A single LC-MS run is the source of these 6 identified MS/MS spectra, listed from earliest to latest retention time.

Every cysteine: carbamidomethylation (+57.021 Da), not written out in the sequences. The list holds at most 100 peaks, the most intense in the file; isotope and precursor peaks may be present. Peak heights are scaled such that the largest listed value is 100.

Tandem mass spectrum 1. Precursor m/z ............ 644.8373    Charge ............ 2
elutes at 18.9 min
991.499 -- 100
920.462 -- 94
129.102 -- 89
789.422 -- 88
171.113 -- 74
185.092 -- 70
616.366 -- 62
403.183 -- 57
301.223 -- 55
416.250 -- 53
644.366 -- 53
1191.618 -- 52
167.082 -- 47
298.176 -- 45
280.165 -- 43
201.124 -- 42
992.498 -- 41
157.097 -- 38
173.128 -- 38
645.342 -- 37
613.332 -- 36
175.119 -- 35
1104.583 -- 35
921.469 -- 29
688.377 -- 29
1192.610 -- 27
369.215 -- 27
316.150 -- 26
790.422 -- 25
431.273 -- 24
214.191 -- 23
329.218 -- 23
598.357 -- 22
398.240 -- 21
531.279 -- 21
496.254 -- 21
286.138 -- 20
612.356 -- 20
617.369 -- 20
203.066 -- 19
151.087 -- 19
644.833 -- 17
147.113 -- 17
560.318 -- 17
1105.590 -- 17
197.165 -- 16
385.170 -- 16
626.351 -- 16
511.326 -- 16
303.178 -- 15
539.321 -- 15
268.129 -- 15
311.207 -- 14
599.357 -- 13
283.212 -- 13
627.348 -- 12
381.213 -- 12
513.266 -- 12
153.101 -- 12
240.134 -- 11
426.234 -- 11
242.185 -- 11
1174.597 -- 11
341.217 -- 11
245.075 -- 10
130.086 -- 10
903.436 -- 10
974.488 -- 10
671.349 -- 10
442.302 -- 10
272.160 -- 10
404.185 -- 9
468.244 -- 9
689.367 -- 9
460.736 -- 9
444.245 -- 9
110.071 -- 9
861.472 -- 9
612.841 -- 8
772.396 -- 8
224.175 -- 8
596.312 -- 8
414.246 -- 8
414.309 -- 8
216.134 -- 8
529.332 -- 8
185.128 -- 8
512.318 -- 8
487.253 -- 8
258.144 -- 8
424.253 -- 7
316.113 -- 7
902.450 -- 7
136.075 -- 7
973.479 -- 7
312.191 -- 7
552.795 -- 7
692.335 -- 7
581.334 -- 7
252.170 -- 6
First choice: PSLAMTQEKQR
Match probability: 99%
Mods: none | Formula: C53H93N17O18S | Calculated monoisotopic mass: 1287.6605 Da | Cleavages seen: 10 of 10
Ion assignments: 157.097 [a2]; 167.082 [b2-H2O]; 173.128 [internal SL-CO]; 175.119 [y1]; 185.092 [b2]; 185.128 [internal LA]; 201.124 [internal SL]; 240.134 [internal EK-H2O]; 258.144 [internal EK]; 272.160 [internal SLA]; 280.165 [b3-H2O]; 298.176 [b3]; 303.178 [y2]; 341.217 [a4]; 369.215 [b4]; 414.246 [y3-NH3]; 431.273 [y3]; 460.736 [y7²⁺]; 487.253 [y8-H2O²⁺]; 496.254 [y8²⁺]; 552.795 [y9²⁺]; 560.318 [y4]; 596.312 [y10²⁺]; 644.833 [parent²⁺]; 671.349 [y5-NH3]; 688.377 [y5]; 772.396 [y6-NH3]; 789.422 [y6]; 790.422 [y6 iso1]; 902.450 [y7-H2O]; 903.436 [y7-NH3]; 920.462 [y7]; 921.469 [y7 iso1]; 991.499 [y8]; 992.498 [y8 iso1]; 1104.583 [y9]; 1105.590 [y9 iso1]; 1174.597 [y10-NH3]; 1191.618 [y10]

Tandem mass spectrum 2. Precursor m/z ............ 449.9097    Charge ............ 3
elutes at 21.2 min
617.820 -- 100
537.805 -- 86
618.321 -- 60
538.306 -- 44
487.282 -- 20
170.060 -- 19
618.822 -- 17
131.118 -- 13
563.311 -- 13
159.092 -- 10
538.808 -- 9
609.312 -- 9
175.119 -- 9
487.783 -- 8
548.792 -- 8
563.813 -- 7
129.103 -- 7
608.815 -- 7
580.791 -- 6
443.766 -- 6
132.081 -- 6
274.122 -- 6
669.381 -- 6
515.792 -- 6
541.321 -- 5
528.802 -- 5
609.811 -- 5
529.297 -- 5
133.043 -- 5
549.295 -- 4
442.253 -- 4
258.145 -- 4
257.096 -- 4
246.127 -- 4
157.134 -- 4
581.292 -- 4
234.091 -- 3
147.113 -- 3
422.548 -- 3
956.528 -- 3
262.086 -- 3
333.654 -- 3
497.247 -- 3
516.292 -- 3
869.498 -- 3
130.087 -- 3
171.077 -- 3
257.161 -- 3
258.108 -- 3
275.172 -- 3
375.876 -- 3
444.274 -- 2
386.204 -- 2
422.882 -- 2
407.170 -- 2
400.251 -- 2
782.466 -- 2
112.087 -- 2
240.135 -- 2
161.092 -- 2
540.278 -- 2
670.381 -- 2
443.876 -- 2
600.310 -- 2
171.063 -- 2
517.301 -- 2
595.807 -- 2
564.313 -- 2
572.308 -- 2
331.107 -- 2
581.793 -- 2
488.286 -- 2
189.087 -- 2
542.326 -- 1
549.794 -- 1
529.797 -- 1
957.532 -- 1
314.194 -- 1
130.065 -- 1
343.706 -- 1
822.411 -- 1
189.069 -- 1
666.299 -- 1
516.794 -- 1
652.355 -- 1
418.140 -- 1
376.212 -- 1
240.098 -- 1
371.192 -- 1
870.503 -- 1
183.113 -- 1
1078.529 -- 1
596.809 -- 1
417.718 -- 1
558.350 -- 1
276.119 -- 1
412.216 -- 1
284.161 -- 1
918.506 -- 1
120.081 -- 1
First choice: ICTSSLQVQRR
Match probability: 99%
Mods: only the fixed ones | Formula: C54H98N20O18S | Calculated monoisotopic mass: 1346.7089 Da | Cleavages seen: 8 of 10
Ion assignments: 112.087 [imm. R-NH3]; 133.043 [imm. C(cam)]; 161.092 [internal TS-CO]; 171.077 [internal TS-H2O]; 175.119 [y1]; 189.087 [internal TS]; 234.091 [internal CT-CO]; 246.127 [a2]; 258.108 [internal TSS-H2O]; 262.086 [internal CT]; 274.122 [b2]; 276.119 [internal TSS]; 314.194 [y2-NH3]; 343.706 [y5²⁺]; 400.251 [y6²⁺]; 412.216 [y10³⁺]; 442.253 [y3-NH3]; 443.766 [y7²⁺]; 487.282 [y8²⁺]; 487.783 [y8²⁺ iso1]; 488.286 [y8²⁺ iso2]; 528.802 [y9-H2O²⁺]; 537.805 [y9²⁺]; 538.306 [y9²⁺ iso1]; 538.808 [y9²⁺ iso2]; 541.321 [y4-NH3]; 542.326 [y4-NH3 iso1]; 558.350 [y4]; 608.815 [y10-H2O²⁺]; 609.312 [y10-NH3²⁺]; 609.811 [y10-NH3²⁺ iso1]; 617.820 [y10²⁺]; 618.321 [y10²⁺ iso1]; 618.822 [y10²⁺ iso2]; 669.381 [y5-NH3]; 670.381 [y5-NH3 iso1]; 782.466 [y6-NH3]; 869.498 [y7-NH3]; 870.503 [y7-NH3 iso1]; 956.528 [y8-NH3]; 957.532 [y8-NH3 iso1]

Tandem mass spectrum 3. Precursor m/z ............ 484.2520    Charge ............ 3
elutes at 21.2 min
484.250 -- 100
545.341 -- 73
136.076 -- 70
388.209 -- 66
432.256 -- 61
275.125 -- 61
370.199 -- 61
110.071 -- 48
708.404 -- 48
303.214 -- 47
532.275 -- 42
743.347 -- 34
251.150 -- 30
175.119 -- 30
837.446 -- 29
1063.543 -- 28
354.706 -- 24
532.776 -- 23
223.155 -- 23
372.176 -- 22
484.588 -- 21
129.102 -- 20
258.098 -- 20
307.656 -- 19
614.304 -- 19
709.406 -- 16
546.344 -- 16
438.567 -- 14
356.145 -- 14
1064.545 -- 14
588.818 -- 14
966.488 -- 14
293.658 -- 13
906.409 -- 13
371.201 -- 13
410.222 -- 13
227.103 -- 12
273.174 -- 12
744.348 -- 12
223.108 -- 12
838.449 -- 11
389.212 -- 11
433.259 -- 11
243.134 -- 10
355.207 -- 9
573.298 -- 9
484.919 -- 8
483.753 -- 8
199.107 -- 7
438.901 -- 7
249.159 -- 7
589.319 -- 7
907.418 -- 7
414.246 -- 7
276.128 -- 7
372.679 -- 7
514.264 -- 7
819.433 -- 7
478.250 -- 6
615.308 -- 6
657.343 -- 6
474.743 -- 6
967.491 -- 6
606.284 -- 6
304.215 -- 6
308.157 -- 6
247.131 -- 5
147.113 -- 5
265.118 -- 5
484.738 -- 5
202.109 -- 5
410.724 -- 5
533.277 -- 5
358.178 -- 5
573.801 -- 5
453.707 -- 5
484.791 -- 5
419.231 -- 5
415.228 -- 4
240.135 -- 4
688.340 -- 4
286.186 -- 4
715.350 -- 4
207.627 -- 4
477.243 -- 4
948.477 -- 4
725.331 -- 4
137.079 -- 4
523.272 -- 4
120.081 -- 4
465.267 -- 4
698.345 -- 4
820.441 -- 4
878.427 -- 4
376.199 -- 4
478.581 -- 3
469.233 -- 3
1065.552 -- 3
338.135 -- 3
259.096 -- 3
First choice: HHLPEEYLEKR
Match probability: 99%
Mods: none | Formula: C65H99N19O19 | Calculated monoisotopic mass: 1449.7365 Da | Cleavages seen: 10 of 10
Ion assignments: 110.071 [imm. H]; 136.076 [imm. Y]; 137.079 [imm. Y iso1]; 175.119 [y1]; 199.107 [internal PE-CO]; 207.627 [y3-H2O²⁺]; 223.155 [internal HL-CO]; 227.103 [internal PE]; 243.134 [b4²⁺]; 247.131 [a2]; 251.150 [internal HL]; 273.174 [y4²⁺]; 275.125 [b2]; 276.128 [b2 iso1]; 286.186 [y2-NH3]; 303.214 [y2]; 304.215 [y2 iso1]; 307.656 [b5²⁺]; 308.157 [b5²⁺ iso1]; 338.135 [internal PEE-H2O]; 354.706 [y5²⁺]; 355.207 [y5²⁺ iso1]; 356.145 [internal PEE]; 370.199 [b3-H2O]; 371.201 [b3-H2O iso1]; 372.176 [b6²⁺]; 372.679 [b6²⁺ iso1]; 388.209 [b3]; 389.212 [b3 iso1]; 410.222 [y6-H2O²⁺]; 410.724 [y6-H2O²⁺ iso1]; 414.246 [y3-H2O]; 415.228 [y3-NH3]; 419.231 [y6²⁺]; 432.256 [y3]; 433.259 [y3 iso1]; 438.567 [y10³⁺]; 438.901 [y10³⁺ iso1]; 453.707 [b7²⁺]; 474.743 [y7-H2O²⁺]; 477.243 [internal HLPE]; 478.250 [parent-H2O³⁺]; 478.581 [parent-H2O³⁺ iso1]; 484.250 [parent³⁺]; 484.588 [parent³⁺ iso1]; 484.919 [parent³⁺ iso2]; 523.272 [y8-H2O²⁺]; 532.275 [y8²⁺]; 532.776 [y8²⁺ iso1]; 533.277 [y8²⁺ iso2]; 545.341 [y4]; 546.344 [y4 iso1]; 588.818 [y9²⁺]; 589.319 [y9²⁺ iso1]; 614.304 [b5]; 615.308 [b5 iso1]; 657.343 [y10²⁺]; 708.404 [y5]; 709.406 [y5 iso1]; 715.350 [a6]; 725.331 [b6-H2O]; 743.347 [b6]; 744.348 [b6 iso1]; 819.433 [y6-H2O]; 820.441 [y6-H2O iso1]; 837.446 [y6]; 838.449 [y6 iso1]; 906.409 [b7]; 907.418 [b7 iso1]; 948.477 [y7-H2O]; 966.488 [y7]; 967.491 [y7 iso1]; 1063.543 [y8]; 1064.545 [y8 iso1]; 1065.552 [y8 iso2]

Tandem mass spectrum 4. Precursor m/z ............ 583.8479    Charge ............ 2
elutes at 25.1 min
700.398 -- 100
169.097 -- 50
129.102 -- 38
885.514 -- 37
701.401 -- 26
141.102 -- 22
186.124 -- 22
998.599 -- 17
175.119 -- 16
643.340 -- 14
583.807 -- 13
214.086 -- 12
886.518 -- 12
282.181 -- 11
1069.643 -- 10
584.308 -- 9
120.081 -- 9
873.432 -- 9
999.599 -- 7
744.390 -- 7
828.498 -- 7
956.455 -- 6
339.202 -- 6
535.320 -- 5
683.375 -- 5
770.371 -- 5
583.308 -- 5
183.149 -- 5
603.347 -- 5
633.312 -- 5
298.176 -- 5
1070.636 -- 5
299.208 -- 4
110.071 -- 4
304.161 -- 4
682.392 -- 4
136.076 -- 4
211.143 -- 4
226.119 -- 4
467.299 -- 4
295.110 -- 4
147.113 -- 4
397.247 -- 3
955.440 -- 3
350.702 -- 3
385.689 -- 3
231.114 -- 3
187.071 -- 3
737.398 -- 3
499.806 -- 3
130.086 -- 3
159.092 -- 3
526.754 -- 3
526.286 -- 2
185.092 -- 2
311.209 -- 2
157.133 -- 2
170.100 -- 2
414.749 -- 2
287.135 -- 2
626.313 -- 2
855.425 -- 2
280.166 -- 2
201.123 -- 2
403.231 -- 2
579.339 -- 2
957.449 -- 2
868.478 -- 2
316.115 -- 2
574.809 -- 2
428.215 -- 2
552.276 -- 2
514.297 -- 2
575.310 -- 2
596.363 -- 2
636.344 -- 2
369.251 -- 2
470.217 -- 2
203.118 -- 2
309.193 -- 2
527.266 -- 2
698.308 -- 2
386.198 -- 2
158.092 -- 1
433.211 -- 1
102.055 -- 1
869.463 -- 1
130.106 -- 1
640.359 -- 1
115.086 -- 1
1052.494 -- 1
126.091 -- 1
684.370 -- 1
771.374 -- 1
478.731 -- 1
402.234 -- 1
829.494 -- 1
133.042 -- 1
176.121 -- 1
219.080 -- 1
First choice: PALGKPSLVER
Match probability: 99%
Mods: none | Formula: C52H91N15O15 | Calculated monoisotopic mass: 1165.6819 Da | Cleavages seen: 9 of 10
Ion assignments: 102.055 [imm. E]; 141.102 [a2]; 158.092 [y1-NH3]; 169.097 [b2]; 170.100 [b2 iso1]; 175.119 [y1]; 176.121 [y1 iso1]; 185.092 [internal PS]; 186.124 [internal GK]; 201.123 [internal SL]; 280.166 [internal PSL-H2O]; 282.181 [b3]; 287.135 [y2-NH3]; 298.176 [internal PSL]; 299.208 [internal LGK]; 304.161 [y2]; 311.209 [a4]; 339.202 [b4]; 350.702 [y6²⁺]; 386.198 [y3-NH3]; 397.247 [internal PSLV]; 403.231 [y3]; 414.749 [y7²⁺]; 467.299 [b5]; 499.806 [y9²⁺]; 526.286 [internal PSLVE]; 535.320 [y10²⁺]; 603.347 [y5]; 682.392 [y6-H2O]; 683.375 [y6-NH3]; 700.398 [y6]; 701.401 [y6 iso1]; 828.498 [y7]; 868.478 [y8-NH3]; 885.514 [y8]; 886.518 [y8 iso1]; 998.599 [y9]; 999.599 [y9 iso1]; 1069.643 [y10]

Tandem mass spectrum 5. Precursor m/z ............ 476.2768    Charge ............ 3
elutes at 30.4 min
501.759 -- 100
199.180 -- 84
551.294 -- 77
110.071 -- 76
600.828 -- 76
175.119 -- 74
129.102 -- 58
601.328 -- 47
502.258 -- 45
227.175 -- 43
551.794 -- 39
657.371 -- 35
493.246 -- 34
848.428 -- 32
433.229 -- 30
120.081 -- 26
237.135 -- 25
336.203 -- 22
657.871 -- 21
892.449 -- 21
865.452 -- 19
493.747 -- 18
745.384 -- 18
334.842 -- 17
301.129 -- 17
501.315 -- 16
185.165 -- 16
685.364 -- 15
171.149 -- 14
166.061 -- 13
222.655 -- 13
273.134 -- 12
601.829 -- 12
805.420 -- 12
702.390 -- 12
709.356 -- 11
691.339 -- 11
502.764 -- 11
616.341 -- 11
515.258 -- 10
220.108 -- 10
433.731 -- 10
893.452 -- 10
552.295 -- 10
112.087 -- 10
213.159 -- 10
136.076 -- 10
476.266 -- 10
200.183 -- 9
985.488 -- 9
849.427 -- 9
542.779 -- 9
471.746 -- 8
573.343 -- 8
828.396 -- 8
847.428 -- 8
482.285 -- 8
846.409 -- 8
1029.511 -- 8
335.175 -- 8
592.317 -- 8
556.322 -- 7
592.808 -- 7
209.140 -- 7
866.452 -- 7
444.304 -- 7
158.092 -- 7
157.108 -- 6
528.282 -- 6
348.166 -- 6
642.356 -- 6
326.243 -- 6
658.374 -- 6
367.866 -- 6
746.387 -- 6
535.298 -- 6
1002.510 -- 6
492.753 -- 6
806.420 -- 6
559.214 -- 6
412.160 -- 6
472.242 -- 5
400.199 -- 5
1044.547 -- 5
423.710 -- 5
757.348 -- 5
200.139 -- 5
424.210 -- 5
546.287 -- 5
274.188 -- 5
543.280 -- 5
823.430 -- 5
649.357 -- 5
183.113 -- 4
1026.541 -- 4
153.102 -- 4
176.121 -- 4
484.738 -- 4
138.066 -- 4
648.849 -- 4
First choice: LLVVHYEELRR
Match probability: 99%
Mods: none | Formula: C65H107N19O17 | Calculated monoisotopic mass: 1425.8092 Da | Cleavages seen: 9 of 10
Ion assignments: 110.071 [imm. H]; 112.087 [imm. R-NH3]; 136.076 [imm. Y]; 157.108 [y1-H2O]; 158.092 [y1-NH3]; 175.119 [y1]; 176.121 [y1 iso1]; 185.165 [internal LV-CO]; 199.180 [a2]; 200.183 [a2 iso1]; 209.140 [internal VH-CO]; 213.159 [internal LV]; 222.655 [y3²⁺]; 227.175 [b2]; 237.135 [internal VH]; 273.134 [internal HY-CO]; 301.129 [internal HY]; 326.243 [b3]; 336.203 [internal VVH]; 367.866 [y8³⁺]; 400.199 [internal VHY]; 433.229 [y6²⁺]; 433.731 [y6²⁺ iso1]; 444.304 [y3]; 492.753 [y7-H2O²⁺]; 493.246 [y7-NH3²⁺]; 493.747 [y7-NH3²⁺ iso1]; 501.759 [y7²⁺]; 502.258 [y7²⁺ iso1]; 502.764 [y7²⁺ iso2]; 542.779 [y8-NH3²⁺]; 543.280 [y8-NH3²⁺ iso1]; 551.294 [y8²⁺]; 551.794 [y8²⁺ iso1]; 552.295 [y8²⁺ iso2]; 556.322 [y4-NH3]; 559.214 [internal HYEE]; 573.343 [y4]; 592.317 [y9-NH3²⁺]; 600.828 [y9²⁺]; 601.328 [y9²⁺ iso1]; 601.829 [y9²⁺ iso2]; 657.371 [y10²⁺]; 657.871 [y10²⁺ iso1]; 658.374 [y10²⁺ iso2]; 685.364 [y5-NH3]; 702.390 [y5]; 848.428 [y6-NH3]; 849.427 [y6-NH3 iso1]; 865.452 [y6]; 866.452 [y6 iso1]; 985.488 [y7-NH3]; 1002.510 [y7]

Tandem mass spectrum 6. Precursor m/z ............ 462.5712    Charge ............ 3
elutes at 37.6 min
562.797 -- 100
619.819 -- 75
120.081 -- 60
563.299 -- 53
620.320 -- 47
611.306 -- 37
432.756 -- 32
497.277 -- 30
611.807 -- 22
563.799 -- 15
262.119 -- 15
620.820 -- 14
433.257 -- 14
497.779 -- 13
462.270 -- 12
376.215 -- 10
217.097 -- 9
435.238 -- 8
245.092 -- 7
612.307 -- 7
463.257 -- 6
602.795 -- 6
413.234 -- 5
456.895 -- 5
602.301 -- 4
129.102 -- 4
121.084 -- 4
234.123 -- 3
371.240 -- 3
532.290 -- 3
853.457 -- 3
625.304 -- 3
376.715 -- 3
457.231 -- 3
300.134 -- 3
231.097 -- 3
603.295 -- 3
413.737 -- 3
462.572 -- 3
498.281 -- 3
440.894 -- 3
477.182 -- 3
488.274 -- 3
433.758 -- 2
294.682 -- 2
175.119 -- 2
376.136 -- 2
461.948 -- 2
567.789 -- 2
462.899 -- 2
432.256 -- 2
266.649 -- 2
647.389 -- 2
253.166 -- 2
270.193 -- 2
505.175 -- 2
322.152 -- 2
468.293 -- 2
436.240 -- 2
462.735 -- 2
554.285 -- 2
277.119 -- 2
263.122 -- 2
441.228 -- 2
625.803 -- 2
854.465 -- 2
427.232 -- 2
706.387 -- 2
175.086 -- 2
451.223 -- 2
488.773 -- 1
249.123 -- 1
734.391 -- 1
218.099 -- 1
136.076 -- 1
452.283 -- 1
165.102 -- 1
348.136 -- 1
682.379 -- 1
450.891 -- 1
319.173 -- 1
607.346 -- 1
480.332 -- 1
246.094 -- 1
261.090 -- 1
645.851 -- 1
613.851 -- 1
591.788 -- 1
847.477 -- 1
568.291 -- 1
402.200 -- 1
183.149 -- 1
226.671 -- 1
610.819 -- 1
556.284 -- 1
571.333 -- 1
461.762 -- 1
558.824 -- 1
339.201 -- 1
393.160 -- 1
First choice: FNMELYRLSGR
Match probability: 99%
Mods: none | Formula: C61H96N18O17S | Calculated monoisotopic mass: 1384.6922 Da | Cleavages seen: 9 of 10
Ion assignments: 120.081 [imm. F]; 121.084 [imm. F iso1]; 136.076 [imm. Y]; 175.119 [y1]; 234.123 [a2]; 245.092 [b2-NH3]; 246.094 [b2-NH3 iso1]; 261.090 [internal ME]; 262.119 [b2]; 263.122 [b2 iso1]; 270.193 [internal RL]; 294.682 [y5²⁺]; 319.173 [y3]; 376.136 [b3-NH3]; 376.215 [y6²⁺]; 376.715 [y6²⁺ iso1]; 393.160 [b3]; 432.256 [y4]; 432.756 [y7²⁺]; 433.257 [internal LYR]; 456.895 [parent-NH3³⁺]; 457.231 [parent-NH3³⁺ iso1]; 462.572 [parent³⁺]; 488.274 [y8-H2O²⁺]; 488.773 [y8-H2O²⁺ iso1]; 497.277 [y8²⁺]; 497.779 [y8²⁺ iso1]; 498.281 [y8²⁺ iso2]; 505.175 [b4-NH3]; 554.285 [y9-NH3²⁺]; 562.797 [y9²⁺]; 563.299 [y9²⁺ iso1]; 563.799 [y9²⁺ iso2]; 571.333 [y5-NH3]; 610.819 [y10-H2O²⁺]; 611.306 [y10-NH3²⁺]; 611.807 [y10-NH3²⁺ iso1]; 612.307 [y10-NH3²⁺ iso2]; 619.819 [y10²⁺]; 620.320 [y10²⁺ iso1]; 620.820 [y10²⁺ iso2]; 734.391 [y6-NH3]; 847.477 [y7-NH3]

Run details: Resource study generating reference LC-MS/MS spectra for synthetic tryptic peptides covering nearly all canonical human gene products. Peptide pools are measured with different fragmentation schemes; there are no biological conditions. The sample: run type: standard. MS2 fragmentation method: HCD. These are synthetic peptides, not a digest.